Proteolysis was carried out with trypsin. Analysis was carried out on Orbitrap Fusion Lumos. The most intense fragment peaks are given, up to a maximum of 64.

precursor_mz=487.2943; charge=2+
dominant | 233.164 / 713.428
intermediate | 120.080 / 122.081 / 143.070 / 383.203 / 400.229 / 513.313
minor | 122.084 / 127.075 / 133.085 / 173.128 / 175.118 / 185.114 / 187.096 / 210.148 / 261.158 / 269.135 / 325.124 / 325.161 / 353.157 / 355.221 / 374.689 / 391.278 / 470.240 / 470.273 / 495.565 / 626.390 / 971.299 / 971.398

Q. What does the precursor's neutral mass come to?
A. Subtract 1.00728 from the m/z and multiply the result by 2: 972.574 Da.

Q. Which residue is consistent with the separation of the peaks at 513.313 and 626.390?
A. The match is leucine or isoleucine (L/I): gap 113.077, residue mass 113.084.

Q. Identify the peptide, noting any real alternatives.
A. FISLIPQR (confidence 99%)

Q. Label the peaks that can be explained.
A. 175.12 y1; 400.23 y3; 513.31 y4; 626.39 y5; 713.43 y6; 261.16 b2; 383.20 y3-NH3; 233.16 a2; 120.08 imm F

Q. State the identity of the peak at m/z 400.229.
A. m/z 400.229, ion y3, the last 3 residues (PQR), charge 1+.